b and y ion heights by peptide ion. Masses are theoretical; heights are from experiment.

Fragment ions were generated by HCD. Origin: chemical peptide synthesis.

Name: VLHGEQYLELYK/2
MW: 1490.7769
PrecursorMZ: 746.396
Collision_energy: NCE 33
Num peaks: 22
147.1128 88 y1
213.1598 6 b2
310.1761 47 y2
350.2187 49 b3
407.2401 6 b4
414.2060 4 b7^2
423.2602 18 y3
535.2693 3 b9^2
536.2827 6 b5
552.3028 15 y4
640.3195 100 y10^2
664.3413 11 b6
665.3868 6 y5
696.8615 9 y11^2
827.4046 22 b7
940.4887 17 b8
956.5088 6 y7
1069.5312 35 b9
1085.5514 12 y8
1142.5729 63 y9
1182.6154 13 b10
1279.6317 18 y10

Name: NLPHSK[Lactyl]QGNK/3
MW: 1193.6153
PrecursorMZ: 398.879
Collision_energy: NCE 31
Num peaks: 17
131.0815 4 y2^2
147.1128 24 y1
223.6215 1 y4^2
228.1343 6 b2
261.1557 2 y2
318.1772 17 y3
325.1870 1 b3
367.1956 5 y6^2
435.7250 35 y7^2
446.2358 10 y4
462.2459 3 b4
484.2514 100 y8^2
540.7935 2 y9^2
646.3519 1 y5
733.3839 19 y6
749.3940 1 b6
870.4428 4 y7

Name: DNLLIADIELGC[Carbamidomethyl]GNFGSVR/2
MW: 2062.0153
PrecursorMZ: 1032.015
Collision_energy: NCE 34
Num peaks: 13
175.1190 62 y1
230.0771 77 b2
343.1612 100 b3
418.2408 7 y4
456.2453 36 b4
736.3737 8 y7
804.3959 18 y15^2
896.4043 6 y8
953.4258 17 y9
1066.5099 16 y10
1195.5525 11 y11
1308.6365 7 y12
1498.7206 6 b14

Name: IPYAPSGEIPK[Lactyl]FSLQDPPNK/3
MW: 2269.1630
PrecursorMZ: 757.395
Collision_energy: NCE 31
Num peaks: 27
147.1128 25 y1
211.1441 4 b2
228.1343 4 y4^2
261.1557 6 y2
358.2085 12 y3
374.2074 3 b3
406.2191 1 y7^2
445.2445 18 b4
455.2613 100 y4
523.2693 4 y9^2
570.2882 3 y5
623.3273 3 y10^2
629.3293 8 b6
671.8537 19 y11^2
686.3508 9 b7
698.3468 5 y6
728.3958 2 y12^2
730.3770 1 b13^2
811.4308 4 y7
815.3934 29 b8
898.4629 10 y8
908.4618 1 b16^2
928.4775 27 b9
1045.5312 17 y9
1225.6464 6 b11
1245.6473 1 y10
1342.7002 6 y11

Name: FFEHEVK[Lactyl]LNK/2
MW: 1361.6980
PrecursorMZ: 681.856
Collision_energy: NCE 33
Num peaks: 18
147.1128 98 y1
261.1557 76 y2
295.1441 55 b2
374.2398 36 y3
470.2665 80 y7^2
534.7878 28 y8^2
561.2456 32 b4
574.3559 57 y4
608.3220 36 y9^2
673.4243 52 y5
690.2882 87 b5
789.3566 69 b6
802.4669 68 y6
939.5258 67 y7
989.4727 100 b7
1068.5684 56 y8
1102.5568 38 b8
1216.5997 14 b9

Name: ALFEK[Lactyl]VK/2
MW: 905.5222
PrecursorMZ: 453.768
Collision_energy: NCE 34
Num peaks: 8
147.1128 26 y1
185.1284 28 b2
246.1812 16 y2
361.7078 4 y5^2
446.2973 34 y3
575.3399 39 y4
722.4083 100 y5
835.4924 5 y6

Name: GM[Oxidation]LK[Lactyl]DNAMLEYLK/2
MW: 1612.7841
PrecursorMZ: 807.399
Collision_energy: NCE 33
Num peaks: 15
147.1128 45 y1
205.0641 66 b2
260.1969 57 y2
318.1482 15 b3
374.1707 4 b6^2
423.2602 100 y3
518.2643 4 b4
552.3028 58 y4
665.3868 67 y5
796.4274 18 y6
867.4645 12 y7
981.5074 14 y8
1096.5343 56 y9
1296.6504 29 y10
1409.7345 14 y11

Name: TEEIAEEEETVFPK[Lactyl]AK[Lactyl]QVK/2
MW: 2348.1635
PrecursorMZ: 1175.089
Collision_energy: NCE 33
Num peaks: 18
231.0975 32 b2
360.1401 55 b3
374.2398 5 y3
473.2242 9 b4
544.2613 7 b5
574.3559 24 y4
645.3930 22 y5
673.3039 7 b6
802.3465 6 b7
931.3891 7 b8
942.5618 100 y7
1089.6302 76 y8
1188.6987 13 y9
1289.7463 15 y10
1418.7889 10 y11
1547.8315 10 y12
1676.8741 7 y13
1805.9167 6 y14

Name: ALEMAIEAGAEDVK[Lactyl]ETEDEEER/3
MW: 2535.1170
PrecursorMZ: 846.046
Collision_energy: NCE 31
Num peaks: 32
175.1190 100 y1
185.1284 17 b2
304.1616 35 y2
314.1711 52 b3
339.1405 5 y5^2
433.2041 23 y3
445.2115 26 b4
454.1856 12 y7^2
516.2487 49 b5
562.2467 27 y4
618.7650 11 y9^2
668.2991 3 y10^2
677.2737 29 y5
758.3753 22 b7
790.3339 15 y12^2
806.3163 45 y6
815.3875 5 b15^2
829.4124 27 b8
854.3632 3 y14^2
889.8818 4 y15^2
907.3640 94 y7
930.4326 2 b17^2
954.4031 11 y16^2
957.4710 6 b10
1036.4065 72 y8
1086.5135 13 b11
1201.5405 1 b12
1236.5226 44 y9
1300.6089 8 b13
1335.5911 1 y10
1450.6180 9 y11
1778.7562 4 y15

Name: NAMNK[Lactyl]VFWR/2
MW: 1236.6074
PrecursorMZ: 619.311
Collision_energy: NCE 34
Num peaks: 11
175.1190 86 y1
186.0873 38 b2
317.1278 34 b3
361.1983 29 y2
508.2667 43 y3
607.3351 47 y4
730.3552 11 b6
807.4512 33 y5
921.4941 100 y6
1052.5345 62 y7
1123.5717 8 y8

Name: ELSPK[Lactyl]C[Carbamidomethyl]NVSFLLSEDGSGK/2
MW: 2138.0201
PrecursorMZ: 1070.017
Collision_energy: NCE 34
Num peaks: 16
147.1128 10 y1
204.1343 25 y2
243.1339 18 b2
291.1663 16 y3
348.1878 68 y4
463.2147 50 y5
592.2573 30 y6
679.2893 100 y7
787.3655 7 b6
792.3734 60 y8
905.4575 64 y9
924.9379 5 b16^2
1052.5259 39 y10
1139.5579 96 y11
1238.6263 22 y12
1352.6692 26 y13

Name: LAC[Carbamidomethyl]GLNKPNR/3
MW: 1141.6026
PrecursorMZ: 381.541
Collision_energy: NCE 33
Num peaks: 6
175.1190 72 y1
185.1284 18 b2
386.2146 100 y3
479.7480 19 y8^2
628.3525 39 y5
798.4581 23 y7